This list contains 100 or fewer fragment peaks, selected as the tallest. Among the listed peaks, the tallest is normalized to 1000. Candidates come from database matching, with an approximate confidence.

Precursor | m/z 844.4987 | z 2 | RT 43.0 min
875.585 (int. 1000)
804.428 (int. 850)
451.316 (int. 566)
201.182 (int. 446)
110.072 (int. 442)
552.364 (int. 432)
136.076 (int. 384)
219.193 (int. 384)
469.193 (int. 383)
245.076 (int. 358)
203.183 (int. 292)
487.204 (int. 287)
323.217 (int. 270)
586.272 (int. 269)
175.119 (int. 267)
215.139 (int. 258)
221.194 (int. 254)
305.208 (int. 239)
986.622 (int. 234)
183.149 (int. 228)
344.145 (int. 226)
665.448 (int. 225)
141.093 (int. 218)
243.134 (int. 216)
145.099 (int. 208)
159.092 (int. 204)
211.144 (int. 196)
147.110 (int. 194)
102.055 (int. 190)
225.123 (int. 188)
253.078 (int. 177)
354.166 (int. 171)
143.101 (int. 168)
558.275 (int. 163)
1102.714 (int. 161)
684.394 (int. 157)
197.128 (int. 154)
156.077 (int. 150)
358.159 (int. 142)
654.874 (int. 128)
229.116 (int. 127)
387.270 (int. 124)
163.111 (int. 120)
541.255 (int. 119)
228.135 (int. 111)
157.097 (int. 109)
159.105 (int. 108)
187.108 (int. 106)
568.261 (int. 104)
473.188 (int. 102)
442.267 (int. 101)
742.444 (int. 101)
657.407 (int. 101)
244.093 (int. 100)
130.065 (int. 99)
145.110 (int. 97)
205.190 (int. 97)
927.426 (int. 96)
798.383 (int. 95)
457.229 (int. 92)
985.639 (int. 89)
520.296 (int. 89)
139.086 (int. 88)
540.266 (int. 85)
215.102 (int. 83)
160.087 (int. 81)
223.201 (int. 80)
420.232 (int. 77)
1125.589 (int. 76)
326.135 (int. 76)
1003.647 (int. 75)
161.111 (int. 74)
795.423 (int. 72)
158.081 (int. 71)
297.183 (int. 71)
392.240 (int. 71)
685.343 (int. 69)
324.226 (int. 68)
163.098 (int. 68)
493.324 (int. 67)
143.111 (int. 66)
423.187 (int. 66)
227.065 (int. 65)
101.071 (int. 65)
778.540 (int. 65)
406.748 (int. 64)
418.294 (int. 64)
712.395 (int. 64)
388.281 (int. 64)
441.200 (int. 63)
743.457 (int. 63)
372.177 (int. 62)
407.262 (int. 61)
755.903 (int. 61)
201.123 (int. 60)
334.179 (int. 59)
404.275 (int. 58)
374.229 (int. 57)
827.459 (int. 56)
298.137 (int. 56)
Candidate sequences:
- ELEDVVQPIITK[iTRAQ8plex] (0.99)
Modifications: an iTRAQ 8-plex tag on K12
Elemental formula: C69[13C]7H130N17[15N]O24
Calculated monoisotopic mass: 1686.9711 Da
Intensity explained: 36%
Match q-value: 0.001
Residues whose order the peaks leave open: E1-L2
Fragment ions: 451.316 = y_1, 552.364 = y_2, 665.448 = y_3, 778.540 = y_4, 875.585 = y_5, 1003.647 = y_6, 1102.714 = y_7, 243.134 = b_2, 372.177 = b_3, 487.204 = b_4, 586.272 = b_5, 685.343 = b_6, 985.639 = y_6-H2O, 986.622 = y_6-NH3, 493.324 = y_6-H2O(2+), 225.123 = b_2-H2O, 354.166 = b_3-H2O, 469.193 = b_4-H2O, 568.261 = b_5-H2O, 102.055 = a_1, 215.139 = a_2, 558.275 = a_5, 324.226 = int PII, 326.135 = int EDV-H2O, 344.145 = int EDV, 358.159 = int LED, 457.229 = int LEDV, 101.071 = Imm-Q

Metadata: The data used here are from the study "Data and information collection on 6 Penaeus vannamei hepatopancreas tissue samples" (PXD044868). In terms of species, the sample is from Penaeus vannamei. Recorded for this sample: material: hepatopancreas; treatment: white spot syndrome virus infection; time: 12 h post infection. Proteins were proteolysed with trypsin. Instrument for these spectra: Q Exactive HF.